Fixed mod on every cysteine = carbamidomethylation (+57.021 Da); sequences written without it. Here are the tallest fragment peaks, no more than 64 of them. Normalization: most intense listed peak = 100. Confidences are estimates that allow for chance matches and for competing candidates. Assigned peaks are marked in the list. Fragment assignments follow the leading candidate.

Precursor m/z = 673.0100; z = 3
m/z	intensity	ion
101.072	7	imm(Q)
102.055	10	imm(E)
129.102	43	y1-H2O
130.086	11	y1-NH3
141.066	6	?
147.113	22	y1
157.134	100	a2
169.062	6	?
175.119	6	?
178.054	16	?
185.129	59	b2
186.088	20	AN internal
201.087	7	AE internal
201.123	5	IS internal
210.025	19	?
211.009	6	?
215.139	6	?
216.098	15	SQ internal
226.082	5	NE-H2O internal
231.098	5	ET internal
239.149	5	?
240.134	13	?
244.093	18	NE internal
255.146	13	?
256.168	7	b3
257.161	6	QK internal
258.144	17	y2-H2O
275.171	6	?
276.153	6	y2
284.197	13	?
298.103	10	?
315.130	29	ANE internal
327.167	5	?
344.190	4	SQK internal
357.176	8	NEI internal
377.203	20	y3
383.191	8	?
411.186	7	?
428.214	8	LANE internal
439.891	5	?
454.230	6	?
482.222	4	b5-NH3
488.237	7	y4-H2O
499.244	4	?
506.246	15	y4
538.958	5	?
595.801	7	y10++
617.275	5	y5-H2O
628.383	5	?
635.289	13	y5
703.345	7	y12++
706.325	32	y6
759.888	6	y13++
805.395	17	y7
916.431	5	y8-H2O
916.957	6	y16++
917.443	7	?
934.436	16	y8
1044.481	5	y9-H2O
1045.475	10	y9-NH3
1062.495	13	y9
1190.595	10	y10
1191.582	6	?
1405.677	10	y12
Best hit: ALANEISQKQEVAEETEK (99%)
Modified residues: none
Explained intensity: 77%
Cleavages seen: 14 of 17
Protein: Dynein axonemal heavy chain 7 (DNAH7, Q8WXX0)
Neutral mass: 2016.008 Da
Residues the ladder does not order: A1-L2, N4-E5, S7-Q8

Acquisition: This sample is of Homo sapiens origin. Recorded for this sample: material: ejaculated spermatozoa. Protease: trypsin. Ion dissociation was performed by HCD.